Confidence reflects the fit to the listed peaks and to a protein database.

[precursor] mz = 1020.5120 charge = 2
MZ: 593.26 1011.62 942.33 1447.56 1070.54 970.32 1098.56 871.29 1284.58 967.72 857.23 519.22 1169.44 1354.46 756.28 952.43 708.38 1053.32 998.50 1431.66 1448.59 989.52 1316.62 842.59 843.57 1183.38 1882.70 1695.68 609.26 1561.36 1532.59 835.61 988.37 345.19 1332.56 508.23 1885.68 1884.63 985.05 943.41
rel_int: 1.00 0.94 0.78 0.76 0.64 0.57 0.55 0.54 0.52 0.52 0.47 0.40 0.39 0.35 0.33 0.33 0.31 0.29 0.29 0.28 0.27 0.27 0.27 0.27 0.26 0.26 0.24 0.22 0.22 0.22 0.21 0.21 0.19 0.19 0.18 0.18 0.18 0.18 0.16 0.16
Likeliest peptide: (tmt)-DYTFTIQAYDC(cam)GK(tmt) [high]
Mass error: +0.9 ppm | Bonds covered: 10 of 12 | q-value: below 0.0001 | Observed mass: 2039.009 Da | Order not fixed by the main ion series: C11-K13
Assignments:
| m/z | ion |
|---|---|
| 345.19 | b1 |
| 508.23 | b2 |
| 593.26 | y3 |
| 609.26 | b3 |
| 708.38 | y4 |
| 756.28 | b4 |
| 857.23 | b5 |
| 871.29 | y5 |
| 942.33 | y6 |
| 943.41 | y6 M+1 |
| 952.43 | b6-H2O |
| 970.32 | b6 |
| 1011.62 | prec-H2O²⁺ |
| 1053.32 | y7-NH3 |
| 1070.54 | y7 |
| 1098.56 | b7 |
| 1169.44 | b8 |
| 1183.38 | y8 |
| 1284.58 | y9 |
| 1332.56 | b9 |
| 1431.66 | y10 |
| 1447.56 | b10 |
| 1448.59 | b10 M+1 |
| 1532.59 | y11 |
| 1695.68 | y12 |

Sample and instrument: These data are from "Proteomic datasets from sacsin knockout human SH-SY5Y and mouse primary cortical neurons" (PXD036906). organism=Mus musculus. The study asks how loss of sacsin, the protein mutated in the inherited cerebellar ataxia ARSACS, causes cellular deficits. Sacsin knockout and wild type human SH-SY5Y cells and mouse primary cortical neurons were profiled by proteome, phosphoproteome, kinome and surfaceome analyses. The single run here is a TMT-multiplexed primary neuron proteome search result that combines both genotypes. Proteins were cut into peptides with trypsin. The experiment used CID for fragmentation. The fragment scans are low resolution (about ±0.5 m/z).